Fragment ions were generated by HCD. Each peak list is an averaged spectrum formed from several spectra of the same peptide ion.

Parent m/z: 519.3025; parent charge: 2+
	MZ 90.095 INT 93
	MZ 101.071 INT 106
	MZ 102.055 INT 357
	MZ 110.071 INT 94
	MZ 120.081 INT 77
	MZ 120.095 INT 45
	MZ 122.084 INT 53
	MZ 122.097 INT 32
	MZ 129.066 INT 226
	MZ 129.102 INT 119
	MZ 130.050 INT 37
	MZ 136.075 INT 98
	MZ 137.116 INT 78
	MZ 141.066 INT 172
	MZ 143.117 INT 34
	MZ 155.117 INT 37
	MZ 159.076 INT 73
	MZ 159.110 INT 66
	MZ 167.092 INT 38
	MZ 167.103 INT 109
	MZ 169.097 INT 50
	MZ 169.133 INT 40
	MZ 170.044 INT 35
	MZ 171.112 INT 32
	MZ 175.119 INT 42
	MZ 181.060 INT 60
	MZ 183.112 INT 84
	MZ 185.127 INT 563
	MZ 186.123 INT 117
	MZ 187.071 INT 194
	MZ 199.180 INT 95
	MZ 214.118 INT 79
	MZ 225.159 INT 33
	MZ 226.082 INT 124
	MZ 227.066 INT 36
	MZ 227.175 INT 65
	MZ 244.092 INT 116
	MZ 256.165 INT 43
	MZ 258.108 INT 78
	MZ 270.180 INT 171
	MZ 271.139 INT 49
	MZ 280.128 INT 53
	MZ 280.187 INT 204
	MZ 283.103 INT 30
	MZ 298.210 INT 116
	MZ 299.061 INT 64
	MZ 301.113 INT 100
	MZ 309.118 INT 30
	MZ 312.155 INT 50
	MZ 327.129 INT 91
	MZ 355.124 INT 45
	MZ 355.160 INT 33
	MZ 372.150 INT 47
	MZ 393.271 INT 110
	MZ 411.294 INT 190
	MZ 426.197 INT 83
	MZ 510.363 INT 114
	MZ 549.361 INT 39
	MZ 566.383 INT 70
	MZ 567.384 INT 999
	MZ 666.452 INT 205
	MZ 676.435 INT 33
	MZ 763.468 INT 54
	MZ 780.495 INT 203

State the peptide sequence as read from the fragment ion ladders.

The precursor is at m/z 519.3025, its charge is 2+, and its neutral mass is 1036.590 Da.

y ions in order from the C-terminus, measured from water plus a proton (19.018):
y1 185.127: +166.109 = R(+10.01)
y2 298.210: +113.083 = L/I
y3 411.294: +113.084 = L/I
y4 510.363: +99.069 = V
y5 567.384: +57.021 = G
y6 666.452: +99.068 = V
y7 780.495: +114.043 = N
Interval from the last y ion to the full peptide (MH+): 257.10 = a mass that would fit A + W, or E + Q

Start at 1.007 (a proton) and follow the b series from the N-terminus:
b(n) 129.066: +128.059 = a mass that would fit Q, or A + G
b(n) 258.108: +129.042 = E
b(n) 372.150: +114.042 = N

What the steps support is [128.059]ENVGVLLR[+10.0083]; they leave the rest open. Read L as L or I.

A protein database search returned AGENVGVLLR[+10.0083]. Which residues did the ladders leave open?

128.059 Da is AG, whose residues add up to 128.059.
The peptide's calculated mass is 1036.590 Da.

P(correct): 99%
What each peak is: 101.071: a2, 102.055: imm. E, 129.066: b2, 159.076: internal-GE-28, 185.127: y1, 186.123: internal-NV-28, 187.071: internal-GE, 199.180: internal-LL-28, 214.118: internal-NV, 226.082: internal-EN-18, 227.175: internal-LL, 244.092: internal-EN, 256.165: internal-VGV, 258.108: b3, 270.180: internal-GVL, 271.139: internal-NVG, 283.103: internal-GEN-18, 298.210: y2, 301.113: internal-GEN, 355.124: b4-17, 372.150: b4, 411.294: y3, 510.363: y4, 567.384: y5, 666.452: y6, 763.468: y7-17, 780.495: y7